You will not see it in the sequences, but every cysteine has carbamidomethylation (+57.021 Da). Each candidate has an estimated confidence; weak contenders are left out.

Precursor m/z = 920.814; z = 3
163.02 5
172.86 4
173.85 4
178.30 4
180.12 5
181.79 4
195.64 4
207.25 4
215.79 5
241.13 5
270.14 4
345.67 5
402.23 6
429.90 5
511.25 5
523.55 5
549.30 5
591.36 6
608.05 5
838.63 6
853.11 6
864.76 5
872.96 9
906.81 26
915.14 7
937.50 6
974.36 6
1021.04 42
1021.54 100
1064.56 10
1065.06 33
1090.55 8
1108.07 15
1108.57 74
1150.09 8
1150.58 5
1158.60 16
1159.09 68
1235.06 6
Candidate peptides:
1. VSTR(cit)TSSPAQGAEASVSALRPDLGFVR	possible, 60%
Neutral mass: 2759.420 Da
Peaks accounted for:
163.02 5 unassigned
172.86 4 unassigned
173.85 4 unassigned
178.30 4 unassigned
180.12 5 unassigned
181.79 4 unassigned
195.64 4 unassigned
207.25 4 unassigned
215.79 5 unassigned
241.13 5 unassigned
270.14 4 b3-H2O+
345.67 5 unassigned
402.23 6 unassigned
429.90 5 unassigned
511.25 5 unassigned
523.55 5 unassigned
549.30 5 unassigned
591.36 6 y5+
608.05 5 unassigned
838.63 6 unassigned
853.11 6 unassigned
864.76 5 unassigned
872.96 9 y17++
906.81 26 unassigned
915.14 7 precursor-NH3+++
937.50 6 unassigned
974.36 6 unassigned
1021.04 42 y20++
1021.54 100 y20++ M+1
1064.56 10 y21++
1065.06 33 unassigned
1090.55 8 unassigned
1108.07 15 y22++
1108.57 74 unassigned
1150.09 8 unassigned
1150.58 5 unassigned
1158.60 16 y23++
1159.09 68 unassigned
1235.06 6 unassigned

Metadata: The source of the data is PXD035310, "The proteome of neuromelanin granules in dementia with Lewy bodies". Source species: Homo sapiens. For digestion, trypsin was used. Note that the data were acquired on Orbitrap Fusion Lumos with HCD fragmentation.